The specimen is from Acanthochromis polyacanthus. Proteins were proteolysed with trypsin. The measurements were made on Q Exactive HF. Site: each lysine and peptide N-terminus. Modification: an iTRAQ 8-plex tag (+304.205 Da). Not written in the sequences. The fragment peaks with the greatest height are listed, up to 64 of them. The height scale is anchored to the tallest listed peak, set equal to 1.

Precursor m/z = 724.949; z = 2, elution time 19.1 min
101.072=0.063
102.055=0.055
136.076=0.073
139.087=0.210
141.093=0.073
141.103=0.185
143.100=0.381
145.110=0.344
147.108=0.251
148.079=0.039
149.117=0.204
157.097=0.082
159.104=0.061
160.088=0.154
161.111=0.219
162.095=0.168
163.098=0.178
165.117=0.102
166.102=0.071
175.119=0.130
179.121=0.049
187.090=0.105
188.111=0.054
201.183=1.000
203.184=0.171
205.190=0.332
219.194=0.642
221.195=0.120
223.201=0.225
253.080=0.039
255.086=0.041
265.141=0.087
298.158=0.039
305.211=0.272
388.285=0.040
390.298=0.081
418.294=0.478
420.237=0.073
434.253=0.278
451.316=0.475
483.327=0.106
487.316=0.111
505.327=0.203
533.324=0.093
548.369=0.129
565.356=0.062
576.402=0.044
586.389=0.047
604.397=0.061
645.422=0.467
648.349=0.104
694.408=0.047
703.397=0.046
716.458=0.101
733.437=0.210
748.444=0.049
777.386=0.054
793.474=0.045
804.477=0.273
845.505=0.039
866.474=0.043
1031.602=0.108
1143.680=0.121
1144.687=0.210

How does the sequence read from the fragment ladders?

Given a precursor m/z of 724.949 and a charge of 2+, the neutral mass equals 1447.883 Da.

We read the y series from the C-terminus, starting from water plus a proton (19.018):
y1 451.316: +432.298 = K(+304.21)
y2 548.369: +97.053 = P
y3 645.422: +97.053 = P
y4 716.458: +71.036 = A
y5 845.505: +129.047 = E
y? 1031.602: +186.097 = possibly W, or S + V
Subtract the last y ion from the whole peptide (MH+): 417.29 = L/I with the terminal +304.21

Reading from the N-terminal end, the b series starts at a proton (1.007):
b1 418.294: +417.287 = L/I with the terminal +304.21
b2 505.327: +87.033 = S
b3 604.397: +99.070 = V
b4 733.437: +129.040 = E
b5 804.477: +71.040 = A
How far from the last b ion to MH+ minus water? 626.40 = an open gap

Matched peptide: LSVEAPPK. Calculated mass: 1447.886 Da. The ladders do not distinguish L from I.

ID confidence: 0.99
Peak labels: immonium E at 102.055, tag ion at 305.211, a1 at 390.298, b1 at 418.294, y1 at 451.316, b2-H2O at 487.316, b2 at 505.327, y2 at 548.369, a3 at 576.402, b3-H2O at 586.389, b3 at 604.397, y3 at 645.422, y4 at 716.458, b4 at 733.437, b5 at 804.477, y5 at 845.505, y7 at 1031.602